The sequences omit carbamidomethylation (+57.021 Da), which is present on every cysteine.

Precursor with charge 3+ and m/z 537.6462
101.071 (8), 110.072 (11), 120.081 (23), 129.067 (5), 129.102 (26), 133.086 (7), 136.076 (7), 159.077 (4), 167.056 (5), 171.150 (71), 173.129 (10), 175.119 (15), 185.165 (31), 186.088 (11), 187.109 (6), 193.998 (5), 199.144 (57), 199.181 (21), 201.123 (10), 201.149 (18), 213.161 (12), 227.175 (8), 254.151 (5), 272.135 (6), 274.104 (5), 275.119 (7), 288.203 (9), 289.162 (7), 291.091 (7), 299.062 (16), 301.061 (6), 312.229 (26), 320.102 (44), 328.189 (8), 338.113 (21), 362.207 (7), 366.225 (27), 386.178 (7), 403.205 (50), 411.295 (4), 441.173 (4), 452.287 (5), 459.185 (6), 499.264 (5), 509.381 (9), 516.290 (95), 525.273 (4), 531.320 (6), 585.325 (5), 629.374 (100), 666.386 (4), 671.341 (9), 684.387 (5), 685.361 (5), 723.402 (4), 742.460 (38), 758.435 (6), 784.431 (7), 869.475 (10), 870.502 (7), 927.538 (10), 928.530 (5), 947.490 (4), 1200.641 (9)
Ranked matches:
1. VVLVDGTGQIIINNR	99%
Modified residues: none; Molecular formula: C70H123N21O22; Monoisotopic mass: 1609.9152 Da; Mass error: +1.0 ppm; Explained intensity: 64%; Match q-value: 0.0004; Order not shown by the fragments: D5-T7, G8-Q9
Fragment matches: {"imm(Q)": 101.07, "int. GT": 159.08, "a2": 171.15, "y1": 175.12, "int. VL-CO": 185.17, "int. GQ": 186.09, "b2": 199.14, "int. II-CO": 199.18, "int. VL": 213.16, "int. II": 227.18, "y2-NH3": 272.14, "int. DGT": 274.10, "y2": 289.16, "b3": 312.23, "int. LVD": 328.19, "y3-NH3": 386.18, "y3": 403.21, "b4": 411.30, "y4-NH3": 499.26, "y4": 516.29, "y5": 629.37, "b7-H2O": 666.39, "b7": 684.39, "b8-H2O": 723.40, "y6": 742.46, "b9": 869.48, "y8": 927.54, "y11": 1200.64}

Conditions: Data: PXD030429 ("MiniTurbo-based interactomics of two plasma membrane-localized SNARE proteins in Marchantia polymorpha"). The analysed material came from Marchantia polymorpha. For digestion, trypsin was used. Run on Q Exactive, fragmented with HCD.